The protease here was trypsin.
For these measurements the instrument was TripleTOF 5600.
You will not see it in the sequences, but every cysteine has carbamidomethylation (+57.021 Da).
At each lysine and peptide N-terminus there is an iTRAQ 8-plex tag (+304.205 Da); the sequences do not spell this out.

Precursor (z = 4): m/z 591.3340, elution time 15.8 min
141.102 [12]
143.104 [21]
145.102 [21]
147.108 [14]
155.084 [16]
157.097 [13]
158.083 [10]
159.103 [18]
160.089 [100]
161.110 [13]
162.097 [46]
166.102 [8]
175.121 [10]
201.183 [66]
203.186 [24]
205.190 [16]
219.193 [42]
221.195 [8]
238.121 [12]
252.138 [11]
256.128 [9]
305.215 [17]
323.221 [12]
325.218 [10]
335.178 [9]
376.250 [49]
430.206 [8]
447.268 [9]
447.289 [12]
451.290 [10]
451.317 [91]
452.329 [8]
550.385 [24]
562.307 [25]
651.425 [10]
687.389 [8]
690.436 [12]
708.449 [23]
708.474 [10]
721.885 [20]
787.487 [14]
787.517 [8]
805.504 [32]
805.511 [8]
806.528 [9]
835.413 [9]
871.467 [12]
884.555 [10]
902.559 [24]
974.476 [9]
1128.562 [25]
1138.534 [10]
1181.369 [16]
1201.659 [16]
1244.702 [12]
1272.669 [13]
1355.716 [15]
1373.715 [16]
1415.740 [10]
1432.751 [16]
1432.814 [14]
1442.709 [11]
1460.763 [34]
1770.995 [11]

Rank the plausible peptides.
{"AADSGERPLATSPPGTVK": "confident, 99%"}

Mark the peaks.
256.128 (int. PGT); 376.250 (b1); 430.206 (int. SGER); 447.289 (b2); 451.317 (y1); 550.385 (y2); 562.307 (b3); 651.425 (y3); 690.436 (y4-H2O); 708.449 (y4); 721.885 (b12-H2O^2); 787.487 (y5-H2O); 805.511 (y5); 835.413 (b6); 884.555 (y6-H2O); 902.559 (y6); 974.476 (b7-NH3); 1201.659 (b9); 1272.669 (b10); 1355.716 (b11-H2O); 1373.715 (b11); 1460.763 (b12)

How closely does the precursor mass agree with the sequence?
The computed m/z is 591.3351; the error is therefore -1.9 ppm.

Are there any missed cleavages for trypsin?
No site was missed.

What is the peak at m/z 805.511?
m/z 805.511 is labelled y5, which refers to the last 5 residues (PGTVK), charge 1+.

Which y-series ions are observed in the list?
y1, y2, y3, y4, y5 and y6.